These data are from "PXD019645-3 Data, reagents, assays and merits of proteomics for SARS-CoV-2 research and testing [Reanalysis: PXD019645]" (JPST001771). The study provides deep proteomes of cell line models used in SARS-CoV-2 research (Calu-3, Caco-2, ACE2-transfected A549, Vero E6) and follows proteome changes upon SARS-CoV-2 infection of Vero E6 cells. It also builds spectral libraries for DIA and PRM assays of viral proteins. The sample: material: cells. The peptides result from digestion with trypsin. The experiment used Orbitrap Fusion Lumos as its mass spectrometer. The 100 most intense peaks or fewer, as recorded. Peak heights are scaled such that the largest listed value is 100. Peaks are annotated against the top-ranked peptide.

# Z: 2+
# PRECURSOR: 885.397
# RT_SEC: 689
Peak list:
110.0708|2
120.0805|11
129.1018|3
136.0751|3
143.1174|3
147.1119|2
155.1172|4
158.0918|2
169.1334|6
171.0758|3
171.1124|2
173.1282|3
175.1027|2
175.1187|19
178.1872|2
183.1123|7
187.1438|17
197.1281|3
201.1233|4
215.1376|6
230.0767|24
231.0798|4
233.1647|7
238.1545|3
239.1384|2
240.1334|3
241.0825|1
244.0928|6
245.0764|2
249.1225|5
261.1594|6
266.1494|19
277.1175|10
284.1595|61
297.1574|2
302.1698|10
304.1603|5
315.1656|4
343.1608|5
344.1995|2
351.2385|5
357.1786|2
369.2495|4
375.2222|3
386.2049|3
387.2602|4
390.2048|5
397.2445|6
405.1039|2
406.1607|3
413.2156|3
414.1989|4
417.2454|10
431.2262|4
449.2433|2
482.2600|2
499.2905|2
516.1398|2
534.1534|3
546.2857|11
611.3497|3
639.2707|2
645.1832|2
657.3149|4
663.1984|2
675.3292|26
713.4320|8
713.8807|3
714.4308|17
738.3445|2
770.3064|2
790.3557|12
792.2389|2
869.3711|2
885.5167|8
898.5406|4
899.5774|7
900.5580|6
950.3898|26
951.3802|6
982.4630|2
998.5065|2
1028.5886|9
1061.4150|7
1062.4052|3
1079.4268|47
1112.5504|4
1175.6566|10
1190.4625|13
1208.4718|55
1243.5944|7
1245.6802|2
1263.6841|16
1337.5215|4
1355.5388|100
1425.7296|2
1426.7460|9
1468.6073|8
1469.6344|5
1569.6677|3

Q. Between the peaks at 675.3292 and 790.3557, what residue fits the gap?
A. Here the gap is 115.0265, a match for aspartate (D) with its residue mass of 115.0269.

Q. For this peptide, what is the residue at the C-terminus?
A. R = arginine.

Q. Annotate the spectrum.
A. 120.0805 (imm(F)), 158.0918 (y_1-NH3), 173.1282 (a_2), 175.1187 (y_1), 183.1123 (b_2-H2O), 187.1438 (TI-CO internal), 197.1281 (TI-H2O internal), 201.1233 (b_2), 215.1376 (TI internal), 233.1647 (IF-CO internal), 245.0764 (DE internal), 249.1225 (FE-CO internal), 261.1594 (IF internal), 277.1175 (FE internal), 284.1595 (b_3-H2O), 302.1698 (b_3), 304.1603 (y_2), 397.2445 (b_4-H2O), 405.1039 (EC[+57.0215]D internal), 406.1607 (FEE internal), 417.2454 (y_3), 546.2857 (y_4), 657.3149 (y_5-H2O), 675.3292 (y_5), 790.3557 (y_6), 950.3898 (y_7), 1061.4150 (y_8-H2O), 1062.4052 (y_8-NH3), 1079.4268 (y_8), 1190.4625 (y_9-H2O), 1208.4718 (y_9), 1337.5215 (y_10-H2O), 1355.5388 (y_10), 1569.6677 (y_12)

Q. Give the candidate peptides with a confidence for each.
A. LSTIFEEC[+57.0215]DEELER
Match probability: 99%

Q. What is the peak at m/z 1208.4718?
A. m/z: 1208.4718 | Ion: y_9 | Description: the last 9 residues (EECDEELER), charge 1+

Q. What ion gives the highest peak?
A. The peak at m/z 1355.5388 is assigned to y_10, which represents the last 10 residues (FEECDEELER), charge 1+.

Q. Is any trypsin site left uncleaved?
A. No missed cleavages.

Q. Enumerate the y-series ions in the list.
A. y1, y2, y3, y4, y5, y6, y7, y8, y9, y10 and y12.